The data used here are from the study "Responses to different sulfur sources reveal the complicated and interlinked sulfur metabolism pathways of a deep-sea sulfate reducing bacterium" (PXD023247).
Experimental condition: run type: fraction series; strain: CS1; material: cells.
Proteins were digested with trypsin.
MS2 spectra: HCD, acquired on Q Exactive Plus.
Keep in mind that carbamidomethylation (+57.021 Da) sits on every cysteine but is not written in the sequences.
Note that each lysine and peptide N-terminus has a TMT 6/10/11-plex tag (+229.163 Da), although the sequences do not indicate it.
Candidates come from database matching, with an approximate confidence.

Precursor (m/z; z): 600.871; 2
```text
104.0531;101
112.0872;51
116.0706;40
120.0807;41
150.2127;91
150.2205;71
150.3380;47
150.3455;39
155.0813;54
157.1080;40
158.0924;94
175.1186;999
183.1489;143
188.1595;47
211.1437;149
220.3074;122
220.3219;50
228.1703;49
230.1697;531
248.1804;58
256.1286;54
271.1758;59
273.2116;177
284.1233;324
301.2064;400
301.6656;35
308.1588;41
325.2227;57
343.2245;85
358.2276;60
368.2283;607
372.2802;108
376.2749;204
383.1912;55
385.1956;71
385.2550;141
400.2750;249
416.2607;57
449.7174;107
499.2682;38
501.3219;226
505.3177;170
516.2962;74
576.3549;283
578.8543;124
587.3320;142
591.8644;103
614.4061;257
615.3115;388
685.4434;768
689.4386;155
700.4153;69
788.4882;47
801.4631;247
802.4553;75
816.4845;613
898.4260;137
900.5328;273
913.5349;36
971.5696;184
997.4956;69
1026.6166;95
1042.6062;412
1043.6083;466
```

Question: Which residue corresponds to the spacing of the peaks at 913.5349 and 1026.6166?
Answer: A residue mass of 113.0841, that of leucine or isoleucine (L/I), matches the observed gap of 113.0817.

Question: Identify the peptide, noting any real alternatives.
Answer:
* AVTIAMPLR: 99%

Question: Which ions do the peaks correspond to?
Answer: immonium M = 104.0531; immonium R-17 = 112.0872; y1-18 = 157.1080; y1-17 = 158.0924; y1 = 175.1186; int. PL-28 = 183.1489; int. PL = 211.1437; intact tag = 230.1697; y2-17 = 271.1758; a1 = 273.2116; b1 = 301.2064; y3-17 = 368.2283; a2 = 372.2802; y3 = 385.2550; b2 = 400.2750; y4-17 = 499.2682; b3 = 501.3219; y4 = 516.2962; y5 = 587.3320; parent-18^2 = 591.8644; b4 = 614.4061; b5 = 685.4434; y6 = 700.4153; a6 = 788.4882; y7 = 801.4631; b6 = 816.4845; y8 = 900.5328; b7 = 913.5349; b8 = 1026.6166

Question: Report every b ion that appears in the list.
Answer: b1, b2, b3, b4, b5, b6, b7 and b8.

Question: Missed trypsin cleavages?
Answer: There are none.